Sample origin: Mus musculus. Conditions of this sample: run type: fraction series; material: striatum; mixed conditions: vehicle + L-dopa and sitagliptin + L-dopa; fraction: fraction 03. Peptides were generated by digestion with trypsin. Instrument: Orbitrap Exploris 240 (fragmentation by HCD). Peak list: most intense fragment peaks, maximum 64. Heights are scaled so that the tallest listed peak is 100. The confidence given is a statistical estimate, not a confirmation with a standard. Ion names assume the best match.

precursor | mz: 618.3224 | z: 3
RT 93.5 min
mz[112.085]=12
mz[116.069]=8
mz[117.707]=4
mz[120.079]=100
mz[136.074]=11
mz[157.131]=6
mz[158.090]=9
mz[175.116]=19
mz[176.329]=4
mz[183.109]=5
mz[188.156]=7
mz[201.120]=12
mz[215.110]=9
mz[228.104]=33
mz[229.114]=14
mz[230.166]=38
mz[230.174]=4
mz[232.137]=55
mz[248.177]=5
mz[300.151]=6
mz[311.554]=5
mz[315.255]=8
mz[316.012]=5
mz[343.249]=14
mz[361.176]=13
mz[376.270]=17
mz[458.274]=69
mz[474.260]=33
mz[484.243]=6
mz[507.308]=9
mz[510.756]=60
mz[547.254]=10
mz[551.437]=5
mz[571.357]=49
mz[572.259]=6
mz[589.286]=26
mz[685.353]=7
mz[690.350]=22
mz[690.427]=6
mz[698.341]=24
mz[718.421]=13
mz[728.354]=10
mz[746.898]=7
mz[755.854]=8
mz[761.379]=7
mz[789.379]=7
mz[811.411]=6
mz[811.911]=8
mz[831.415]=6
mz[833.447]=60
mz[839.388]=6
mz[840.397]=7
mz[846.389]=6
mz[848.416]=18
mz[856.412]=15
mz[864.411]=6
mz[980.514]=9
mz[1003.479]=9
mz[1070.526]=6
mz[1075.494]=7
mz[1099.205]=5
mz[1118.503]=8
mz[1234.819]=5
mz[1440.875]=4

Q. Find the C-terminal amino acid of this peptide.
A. Arginine, symbol R.

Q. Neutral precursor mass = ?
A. With 1.00728 as the proton mass, (m/z − 1.00728) × 3 = 1851.945 Da.

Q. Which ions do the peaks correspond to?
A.
y1: 175.12
y2: 232.14
y3: 361.18
y4: 474.26
y5: 589.29
y8 2+: 510.76
y11 2+: 698.34
y12 2+: 755.85
b1: 343.25
b2: 458.27
b3: 571.36
b4: 718.42
b5: 833.45
b6: 980.51
b9 2+: 690.35
b10 2+: 746.90
b11 2+: 811.41
y1-NH3: 158.09
y2-NH3: 215.11
y5-NH3: 572.26
y6-NH3: 728.35
y7-NH3: 856.41
y8-NH3: 1003.48
y9-NH3: 1118.50
b12-NH3 2+: 831.42
a1: 315.26
a4: 690.43
DL-CO internal: 201.12
DL internal: 229.11
IEG internal: 300.15
DFQR internal: 547.25
immonium R-NH3: 112.09
immonium F: 120.08
whole tag: 230.17
b11 2+ 13C: 811.91

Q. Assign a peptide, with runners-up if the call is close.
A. (+229.16)-IDLFDFQRDIEGR
Reliability: secure
Next best: n/a

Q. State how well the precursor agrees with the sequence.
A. The mass error is -12.3 ppm, as the calculated m/z is 618.3300.

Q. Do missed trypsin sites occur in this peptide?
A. The missed-cleavage count is 1, with no cut after R8.

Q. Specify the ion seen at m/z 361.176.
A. You are looking at y3 at m/z 361.176, which corresponds to the last 3 residues (EGR), charge 1+.